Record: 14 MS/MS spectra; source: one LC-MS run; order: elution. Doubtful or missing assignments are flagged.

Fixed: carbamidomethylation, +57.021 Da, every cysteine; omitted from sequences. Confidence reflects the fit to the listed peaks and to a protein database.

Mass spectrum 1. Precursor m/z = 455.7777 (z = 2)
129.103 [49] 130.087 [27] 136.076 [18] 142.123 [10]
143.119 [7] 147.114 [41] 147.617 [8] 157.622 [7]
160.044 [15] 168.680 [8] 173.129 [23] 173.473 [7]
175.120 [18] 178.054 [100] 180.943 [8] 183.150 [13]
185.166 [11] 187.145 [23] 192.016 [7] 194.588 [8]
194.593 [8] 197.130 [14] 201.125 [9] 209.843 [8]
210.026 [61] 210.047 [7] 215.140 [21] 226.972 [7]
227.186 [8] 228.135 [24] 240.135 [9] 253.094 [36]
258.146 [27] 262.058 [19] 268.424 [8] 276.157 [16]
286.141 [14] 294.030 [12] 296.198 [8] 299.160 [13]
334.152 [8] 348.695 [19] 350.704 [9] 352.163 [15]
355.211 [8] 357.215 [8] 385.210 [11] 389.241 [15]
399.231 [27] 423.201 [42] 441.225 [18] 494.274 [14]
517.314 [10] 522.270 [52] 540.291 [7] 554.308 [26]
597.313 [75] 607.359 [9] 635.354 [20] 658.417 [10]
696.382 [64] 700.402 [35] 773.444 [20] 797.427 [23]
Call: no reliable match

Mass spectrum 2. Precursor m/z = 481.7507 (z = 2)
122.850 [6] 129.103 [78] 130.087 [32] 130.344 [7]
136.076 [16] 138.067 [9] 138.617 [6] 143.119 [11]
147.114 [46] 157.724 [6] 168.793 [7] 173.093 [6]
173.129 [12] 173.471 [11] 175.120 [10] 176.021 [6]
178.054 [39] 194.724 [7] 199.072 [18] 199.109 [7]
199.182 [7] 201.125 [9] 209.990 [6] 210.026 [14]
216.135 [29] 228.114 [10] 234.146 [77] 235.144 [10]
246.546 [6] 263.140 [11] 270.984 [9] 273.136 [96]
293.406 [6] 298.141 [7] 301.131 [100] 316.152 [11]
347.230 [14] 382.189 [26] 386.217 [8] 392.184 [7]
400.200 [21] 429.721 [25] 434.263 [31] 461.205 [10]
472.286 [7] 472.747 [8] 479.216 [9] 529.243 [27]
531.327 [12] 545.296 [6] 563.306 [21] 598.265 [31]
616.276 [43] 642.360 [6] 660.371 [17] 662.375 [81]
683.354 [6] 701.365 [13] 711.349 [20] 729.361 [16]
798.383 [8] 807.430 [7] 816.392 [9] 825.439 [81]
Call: not identified

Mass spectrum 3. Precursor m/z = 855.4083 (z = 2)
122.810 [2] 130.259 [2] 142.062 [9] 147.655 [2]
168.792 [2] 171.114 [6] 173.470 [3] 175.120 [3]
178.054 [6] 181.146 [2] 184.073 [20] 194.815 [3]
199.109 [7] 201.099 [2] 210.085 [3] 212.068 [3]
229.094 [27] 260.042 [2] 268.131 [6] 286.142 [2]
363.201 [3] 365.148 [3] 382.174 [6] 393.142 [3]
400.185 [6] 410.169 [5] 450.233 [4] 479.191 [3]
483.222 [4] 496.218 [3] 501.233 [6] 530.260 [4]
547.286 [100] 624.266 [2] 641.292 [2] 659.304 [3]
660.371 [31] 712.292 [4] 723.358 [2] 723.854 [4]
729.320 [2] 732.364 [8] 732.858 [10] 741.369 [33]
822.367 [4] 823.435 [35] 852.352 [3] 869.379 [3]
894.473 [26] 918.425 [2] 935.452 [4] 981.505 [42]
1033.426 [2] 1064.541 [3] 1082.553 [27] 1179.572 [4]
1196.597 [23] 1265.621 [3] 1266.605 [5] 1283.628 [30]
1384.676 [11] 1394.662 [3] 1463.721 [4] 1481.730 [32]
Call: no reliable match

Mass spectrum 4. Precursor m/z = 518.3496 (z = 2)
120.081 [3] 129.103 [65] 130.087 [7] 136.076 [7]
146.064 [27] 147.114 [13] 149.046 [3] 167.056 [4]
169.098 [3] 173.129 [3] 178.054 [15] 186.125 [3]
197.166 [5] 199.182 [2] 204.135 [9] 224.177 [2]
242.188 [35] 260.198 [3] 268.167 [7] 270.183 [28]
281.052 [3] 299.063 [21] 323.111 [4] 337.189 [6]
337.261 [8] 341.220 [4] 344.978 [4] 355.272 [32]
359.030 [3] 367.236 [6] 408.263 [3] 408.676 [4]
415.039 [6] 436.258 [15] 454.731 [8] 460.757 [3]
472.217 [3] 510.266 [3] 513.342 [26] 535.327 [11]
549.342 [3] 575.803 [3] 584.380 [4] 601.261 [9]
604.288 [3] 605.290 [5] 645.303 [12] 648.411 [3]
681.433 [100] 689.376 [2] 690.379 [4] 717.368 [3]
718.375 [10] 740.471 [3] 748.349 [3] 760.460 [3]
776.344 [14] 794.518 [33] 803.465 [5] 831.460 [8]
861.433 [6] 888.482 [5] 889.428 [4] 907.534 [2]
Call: IKIPAPAVVK, fairly confident
Assigned peaks:
- 129.103: y1-H2O
- 130.087: y1-NH3
- 147.114: y1
- 224.177: b2-H2O
- 242.188: b2
- 268.167: int. PAV
- 270.183: int. AVV
- 337.189: int. PAPA
- 337.261: b3-H2O
- 341.220: y7²⁺
- 355.272: b3
- 367.236: int. PAVV
- 436.258: int. PAPAV
- 513.342: y5
- 535.327: int. PAPAVV
- 584.380: y6
- 681.433: y7
- 794.518: y8

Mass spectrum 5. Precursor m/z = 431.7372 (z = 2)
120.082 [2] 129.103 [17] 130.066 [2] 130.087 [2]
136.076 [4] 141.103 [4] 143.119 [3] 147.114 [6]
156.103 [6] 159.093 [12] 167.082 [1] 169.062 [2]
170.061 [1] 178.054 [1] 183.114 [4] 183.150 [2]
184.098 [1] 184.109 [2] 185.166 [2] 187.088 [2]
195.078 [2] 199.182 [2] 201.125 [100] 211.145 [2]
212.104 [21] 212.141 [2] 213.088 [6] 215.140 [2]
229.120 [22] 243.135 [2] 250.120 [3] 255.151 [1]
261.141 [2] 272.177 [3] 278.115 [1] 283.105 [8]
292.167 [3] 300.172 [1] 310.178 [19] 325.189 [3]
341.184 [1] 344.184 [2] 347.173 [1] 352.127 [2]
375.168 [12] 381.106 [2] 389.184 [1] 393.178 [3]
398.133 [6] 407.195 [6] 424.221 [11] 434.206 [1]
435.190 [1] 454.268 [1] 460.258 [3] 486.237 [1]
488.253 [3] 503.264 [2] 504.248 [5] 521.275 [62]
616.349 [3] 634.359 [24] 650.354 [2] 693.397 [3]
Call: DIIPNYK, fairly confident
Assigned peaks:
- 129.103: y1-H2O
- 130.087: y1-NH3
- 136.076: imm Y
- 147.114: y1
- 183.150: int. IP-CO
- 184.109: int. PN-CO
- 201.125: a2
- 211.145: int. IP
- 212.104: int. PN
- 229.120: b2
- 250.120: int. NY-CO
- 261.141: y4²⁺
- 278.115: int. NY
- 292.167: y2-H2O
- 310.178: y2
- 325.189: int. IPN
- 375.168: int. PNY
- 407.195: y3-NH3
- 424.221: y3
- 488.253: int. IPNY
- 503.264: y4-H2O
- 504.248: y4-NH3
- 521.275: y4
- 634.359: y5

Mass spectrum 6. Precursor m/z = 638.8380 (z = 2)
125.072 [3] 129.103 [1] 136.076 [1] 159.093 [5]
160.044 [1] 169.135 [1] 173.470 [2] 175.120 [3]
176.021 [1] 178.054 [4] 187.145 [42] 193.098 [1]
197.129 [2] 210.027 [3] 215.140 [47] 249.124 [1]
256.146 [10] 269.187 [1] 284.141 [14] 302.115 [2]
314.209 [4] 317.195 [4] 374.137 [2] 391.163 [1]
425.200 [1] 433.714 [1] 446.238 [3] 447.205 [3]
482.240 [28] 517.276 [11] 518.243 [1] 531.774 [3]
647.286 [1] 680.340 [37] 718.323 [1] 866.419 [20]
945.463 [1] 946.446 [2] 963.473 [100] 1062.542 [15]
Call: none found

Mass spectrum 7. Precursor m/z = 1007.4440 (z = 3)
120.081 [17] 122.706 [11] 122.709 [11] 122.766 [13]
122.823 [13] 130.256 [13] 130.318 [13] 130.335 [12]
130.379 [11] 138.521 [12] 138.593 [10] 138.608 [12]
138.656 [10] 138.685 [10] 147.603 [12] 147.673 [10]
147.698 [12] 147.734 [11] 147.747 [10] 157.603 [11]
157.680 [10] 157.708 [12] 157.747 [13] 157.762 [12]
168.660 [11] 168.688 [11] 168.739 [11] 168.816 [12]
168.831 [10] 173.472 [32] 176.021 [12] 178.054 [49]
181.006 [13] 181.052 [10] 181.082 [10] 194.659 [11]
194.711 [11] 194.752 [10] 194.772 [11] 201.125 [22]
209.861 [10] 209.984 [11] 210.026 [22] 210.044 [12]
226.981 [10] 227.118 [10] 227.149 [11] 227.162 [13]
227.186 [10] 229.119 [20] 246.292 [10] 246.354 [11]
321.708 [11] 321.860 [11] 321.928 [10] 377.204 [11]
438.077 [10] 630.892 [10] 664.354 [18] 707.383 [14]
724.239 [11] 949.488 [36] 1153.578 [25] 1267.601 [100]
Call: EVVDSEEAEHYSESEFGFGEVSTVTEK, tentative
Assigned peaks:
- 120.081: imm F
- 201.125: a2
- 229.119: b2
- 377.204: y3
- 664.354: y6
- 949.488: y9
- 1153.578: y11

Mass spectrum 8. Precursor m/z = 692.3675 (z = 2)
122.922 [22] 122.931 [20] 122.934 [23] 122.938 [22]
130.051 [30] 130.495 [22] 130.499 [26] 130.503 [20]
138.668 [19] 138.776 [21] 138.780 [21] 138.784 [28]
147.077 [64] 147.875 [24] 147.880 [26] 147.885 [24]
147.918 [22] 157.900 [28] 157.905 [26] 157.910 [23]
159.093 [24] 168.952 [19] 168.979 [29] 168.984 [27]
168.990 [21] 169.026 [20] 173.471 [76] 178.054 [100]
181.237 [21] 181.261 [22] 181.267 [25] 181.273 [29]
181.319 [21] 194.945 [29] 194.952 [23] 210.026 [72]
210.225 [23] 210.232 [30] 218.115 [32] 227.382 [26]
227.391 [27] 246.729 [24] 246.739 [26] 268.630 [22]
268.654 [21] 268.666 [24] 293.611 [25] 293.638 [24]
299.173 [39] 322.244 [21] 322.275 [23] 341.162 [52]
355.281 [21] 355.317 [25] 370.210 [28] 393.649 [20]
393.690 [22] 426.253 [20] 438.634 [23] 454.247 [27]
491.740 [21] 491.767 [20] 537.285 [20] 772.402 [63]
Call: no peptide assigned

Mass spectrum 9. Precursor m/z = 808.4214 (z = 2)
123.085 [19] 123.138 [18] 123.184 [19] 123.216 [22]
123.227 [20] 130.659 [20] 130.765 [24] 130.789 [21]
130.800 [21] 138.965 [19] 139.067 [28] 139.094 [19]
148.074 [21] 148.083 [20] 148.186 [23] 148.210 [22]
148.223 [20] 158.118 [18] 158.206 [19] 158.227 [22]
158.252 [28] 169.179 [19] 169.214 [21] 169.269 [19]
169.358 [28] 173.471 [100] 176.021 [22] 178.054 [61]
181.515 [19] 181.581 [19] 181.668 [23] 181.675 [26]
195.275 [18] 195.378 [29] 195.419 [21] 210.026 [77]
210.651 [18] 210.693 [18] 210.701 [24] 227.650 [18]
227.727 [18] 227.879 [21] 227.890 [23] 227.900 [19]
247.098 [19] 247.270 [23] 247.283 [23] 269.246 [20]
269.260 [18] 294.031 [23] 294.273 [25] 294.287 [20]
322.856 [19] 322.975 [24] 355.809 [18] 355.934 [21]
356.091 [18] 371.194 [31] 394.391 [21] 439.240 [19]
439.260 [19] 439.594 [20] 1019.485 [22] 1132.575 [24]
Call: IEQILSEFFSFAGK, tentative
Assigned peaks:
- 371.194: b3
- 1019.485: y9
- 1132.575: y10

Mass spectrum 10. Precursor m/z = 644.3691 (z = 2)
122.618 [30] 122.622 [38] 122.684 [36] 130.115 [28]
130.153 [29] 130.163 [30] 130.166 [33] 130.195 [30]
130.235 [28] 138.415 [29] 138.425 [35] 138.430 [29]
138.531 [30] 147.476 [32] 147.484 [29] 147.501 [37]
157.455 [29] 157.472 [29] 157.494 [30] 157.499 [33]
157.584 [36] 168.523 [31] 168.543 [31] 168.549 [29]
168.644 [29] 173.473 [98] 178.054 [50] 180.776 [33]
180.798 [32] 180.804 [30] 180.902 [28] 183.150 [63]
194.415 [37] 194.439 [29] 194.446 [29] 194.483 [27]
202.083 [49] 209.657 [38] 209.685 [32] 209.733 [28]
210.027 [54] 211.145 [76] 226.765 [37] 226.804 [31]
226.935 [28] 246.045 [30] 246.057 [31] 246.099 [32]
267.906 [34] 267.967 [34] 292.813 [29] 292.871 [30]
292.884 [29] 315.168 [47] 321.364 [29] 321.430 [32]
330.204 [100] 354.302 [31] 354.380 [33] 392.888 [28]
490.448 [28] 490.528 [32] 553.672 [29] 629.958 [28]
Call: no reliable match

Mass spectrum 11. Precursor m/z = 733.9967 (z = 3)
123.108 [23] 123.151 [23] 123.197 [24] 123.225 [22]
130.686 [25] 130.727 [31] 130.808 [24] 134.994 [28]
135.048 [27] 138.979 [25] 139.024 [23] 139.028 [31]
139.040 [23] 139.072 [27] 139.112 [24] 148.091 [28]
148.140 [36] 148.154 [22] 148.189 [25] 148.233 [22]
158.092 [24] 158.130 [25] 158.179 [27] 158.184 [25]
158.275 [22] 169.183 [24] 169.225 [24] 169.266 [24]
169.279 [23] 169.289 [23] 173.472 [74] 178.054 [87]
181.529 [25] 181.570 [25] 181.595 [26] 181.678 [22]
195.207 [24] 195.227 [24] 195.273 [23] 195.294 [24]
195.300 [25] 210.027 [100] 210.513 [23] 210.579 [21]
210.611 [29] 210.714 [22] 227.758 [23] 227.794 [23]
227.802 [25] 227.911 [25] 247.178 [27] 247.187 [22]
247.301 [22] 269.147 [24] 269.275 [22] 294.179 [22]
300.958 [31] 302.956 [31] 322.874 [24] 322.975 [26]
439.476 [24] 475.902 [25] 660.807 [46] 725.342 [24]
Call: none found

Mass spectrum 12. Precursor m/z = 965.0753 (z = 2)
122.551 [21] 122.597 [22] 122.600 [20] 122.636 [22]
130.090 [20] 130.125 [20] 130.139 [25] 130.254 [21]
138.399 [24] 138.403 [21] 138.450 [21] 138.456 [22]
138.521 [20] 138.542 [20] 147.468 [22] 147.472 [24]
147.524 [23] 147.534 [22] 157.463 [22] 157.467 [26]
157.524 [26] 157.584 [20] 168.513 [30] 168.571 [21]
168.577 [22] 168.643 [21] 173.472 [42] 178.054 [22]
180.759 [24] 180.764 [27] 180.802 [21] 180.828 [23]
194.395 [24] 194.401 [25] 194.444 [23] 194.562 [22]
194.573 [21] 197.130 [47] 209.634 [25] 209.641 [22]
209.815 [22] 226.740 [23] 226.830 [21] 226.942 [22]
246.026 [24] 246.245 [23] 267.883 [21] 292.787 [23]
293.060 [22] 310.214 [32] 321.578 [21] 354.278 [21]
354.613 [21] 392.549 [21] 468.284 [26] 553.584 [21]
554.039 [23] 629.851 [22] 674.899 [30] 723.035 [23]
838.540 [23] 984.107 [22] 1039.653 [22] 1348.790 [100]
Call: no confident match

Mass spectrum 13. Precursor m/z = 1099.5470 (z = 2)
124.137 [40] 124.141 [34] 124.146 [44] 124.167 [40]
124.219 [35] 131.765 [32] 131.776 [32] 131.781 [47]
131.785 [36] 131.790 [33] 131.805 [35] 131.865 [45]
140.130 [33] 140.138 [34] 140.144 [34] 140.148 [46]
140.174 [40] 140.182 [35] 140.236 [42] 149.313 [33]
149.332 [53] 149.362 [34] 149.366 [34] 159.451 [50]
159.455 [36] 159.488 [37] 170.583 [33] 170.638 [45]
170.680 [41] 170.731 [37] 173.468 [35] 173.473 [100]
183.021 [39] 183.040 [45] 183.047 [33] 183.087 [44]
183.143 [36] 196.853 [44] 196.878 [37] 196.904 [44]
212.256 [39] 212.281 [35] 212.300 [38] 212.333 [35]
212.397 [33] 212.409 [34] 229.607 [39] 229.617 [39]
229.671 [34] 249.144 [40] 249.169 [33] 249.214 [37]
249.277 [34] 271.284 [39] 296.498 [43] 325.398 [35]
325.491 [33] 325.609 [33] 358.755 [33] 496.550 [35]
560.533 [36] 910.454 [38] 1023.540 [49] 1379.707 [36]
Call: DIFSQDINEIIVDSESVFK, tentative
Assigned peaks:
- 910.454: y8
- 1023.540: y9
- 1379.707: y12

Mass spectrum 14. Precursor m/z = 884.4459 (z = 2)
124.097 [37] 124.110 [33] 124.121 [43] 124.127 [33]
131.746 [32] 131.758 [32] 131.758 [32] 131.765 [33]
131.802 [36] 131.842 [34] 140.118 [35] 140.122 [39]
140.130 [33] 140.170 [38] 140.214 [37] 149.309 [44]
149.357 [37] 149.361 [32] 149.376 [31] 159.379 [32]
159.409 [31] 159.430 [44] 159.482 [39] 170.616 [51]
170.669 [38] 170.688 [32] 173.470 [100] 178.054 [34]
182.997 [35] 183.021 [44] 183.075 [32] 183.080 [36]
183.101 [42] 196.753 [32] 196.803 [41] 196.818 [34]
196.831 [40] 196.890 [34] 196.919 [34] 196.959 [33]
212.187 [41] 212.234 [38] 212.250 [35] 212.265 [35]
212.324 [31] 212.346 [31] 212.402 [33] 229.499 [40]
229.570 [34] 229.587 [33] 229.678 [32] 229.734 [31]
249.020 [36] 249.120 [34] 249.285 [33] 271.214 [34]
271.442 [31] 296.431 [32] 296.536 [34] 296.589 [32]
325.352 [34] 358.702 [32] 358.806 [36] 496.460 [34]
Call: no peptide assigned

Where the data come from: The sample comes from Candidatus Kuenenia stuttgartensis. Cell extract of the anammox bacterium Kuenenia stuttgartiensis strain CSTR1 was separated by size exclusion chromatography into 0.5 mL fractions. Each fraction and the crude extract were analysed by shotgun proteomics to map protein elution profiles. French press lysis, SEC (Superdex 200, 100 mM ammonium bicarbonate), GAPDH internal standard, DTT/IAA, trypsin digestion, C18 desalting, nano-LC-MS/MS on Orbitrap Fusion, 60 min gradient. Experimental condition: run type: fraction series; strain: CSTR1; material: cell extract; extract: size exclusion fraction F4 (0.5 mL); fraction: F4. Digest: trypsin. Fragmentation by HCD; spectra measured on Orbitrap Fusion.